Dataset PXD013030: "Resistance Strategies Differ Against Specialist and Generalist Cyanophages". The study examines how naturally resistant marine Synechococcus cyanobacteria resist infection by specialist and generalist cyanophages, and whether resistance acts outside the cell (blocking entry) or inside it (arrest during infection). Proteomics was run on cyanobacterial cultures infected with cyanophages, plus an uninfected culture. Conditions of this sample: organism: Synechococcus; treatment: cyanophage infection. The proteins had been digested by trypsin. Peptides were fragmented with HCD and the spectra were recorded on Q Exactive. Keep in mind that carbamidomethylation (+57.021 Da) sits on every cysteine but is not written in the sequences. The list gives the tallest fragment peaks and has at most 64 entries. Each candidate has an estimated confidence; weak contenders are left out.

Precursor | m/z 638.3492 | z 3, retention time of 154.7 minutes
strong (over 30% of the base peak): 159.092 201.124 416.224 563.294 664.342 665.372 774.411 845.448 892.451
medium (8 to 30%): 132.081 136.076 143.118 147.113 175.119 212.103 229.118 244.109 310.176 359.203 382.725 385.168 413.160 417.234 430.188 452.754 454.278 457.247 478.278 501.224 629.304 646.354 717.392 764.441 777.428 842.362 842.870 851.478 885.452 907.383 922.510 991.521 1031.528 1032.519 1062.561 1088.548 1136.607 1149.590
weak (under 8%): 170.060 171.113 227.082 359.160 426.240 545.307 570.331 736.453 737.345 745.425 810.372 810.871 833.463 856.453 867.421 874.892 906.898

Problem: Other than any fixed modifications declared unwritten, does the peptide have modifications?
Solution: No, there is none to report.

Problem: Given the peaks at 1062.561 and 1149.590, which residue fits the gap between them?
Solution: gap=87.029; residue=serine (S); residue mass=87.032

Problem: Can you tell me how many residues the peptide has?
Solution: The peptide has 18 residues.

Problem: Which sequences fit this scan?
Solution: RVPTPNVSAVDLTFGPSR
Est. probability: 0.99
Alternative assignments: none in contention

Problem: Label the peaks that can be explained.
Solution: [(892.451, "y8"), (665.372, "b6"), (563.294, "y5"), (416.224, "y4"), (664.342, "y6"), (922.510, "b9"), (417.234, "b8-18(2+)"), (175.119, "y1"), (991.521, "y9"), (452.754, "b9-18(2+)"), (1136.607, "b11"), (777.428, "y7"), (454.278, "b4"), (1149.590, "y11"), (764.441, "b7"), (359.203, "y3"), (1062.561, "y10"), (382.725, "b7(2+)"), (851.478, "b8"), (426.240, "b8(2+)"), (833.463, "b8-18")]

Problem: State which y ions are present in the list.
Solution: y1, y3, y4, y5, y6, y7, y8, y9, y10 and y11.

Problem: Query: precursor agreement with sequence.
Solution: Error in ppm: +4.8 (calculated m/z 638.3462).

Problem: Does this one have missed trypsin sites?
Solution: 1, after R1.

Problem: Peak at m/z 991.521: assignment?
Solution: m/z 991.521 is assigned as y9, that is, the last 9 residues (VDLTFGPSR), charge 1+.